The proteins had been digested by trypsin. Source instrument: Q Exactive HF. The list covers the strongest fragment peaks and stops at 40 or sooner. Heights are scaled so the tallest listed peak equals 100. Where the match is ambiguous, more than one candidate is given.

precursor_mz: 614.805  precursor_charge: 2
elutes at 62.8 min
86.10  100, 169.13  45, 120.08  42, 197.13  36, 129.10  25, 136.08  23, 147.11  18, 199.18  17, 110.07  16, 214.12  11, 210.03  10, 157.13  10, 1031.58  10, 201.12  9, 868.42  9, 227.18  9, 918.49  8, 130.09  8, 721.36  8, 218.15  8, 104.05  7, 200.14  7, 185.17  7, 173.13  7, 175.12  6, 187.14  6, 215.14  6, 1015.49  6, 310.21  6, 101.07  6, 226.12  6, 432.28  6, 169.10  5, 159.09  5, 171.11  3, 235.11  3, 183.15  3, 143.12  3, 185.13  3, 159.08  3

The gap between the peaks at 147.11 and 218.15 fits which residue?
A gap of 71.04 fits alanine (A), residue mass 71.04.

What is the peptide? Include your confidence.
GGVFFTC[Carbamidomethyl]ELAK (0.99)

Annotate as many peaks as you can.
86.10 immonium L/I, 120.08 immonium F, 129.10 y1-H2O, 130.09 y1-NH3, 147.11 y1, 157.13 internal-LA-CO, 185.13 internal-LA, 200.14 y2-H2O, 201.12 y2-NH3, 214.12 b3, 218.15 y2, 721.36 y6, 868.42 y7, 1015.49 y8

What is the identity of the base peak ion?
mz=86.10; ion=immonium L/I; description=the immonium ion of leucine or isoleucine

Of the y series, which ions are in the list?
y1, y2, y6, y7 and y8.

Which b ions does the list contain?
b3.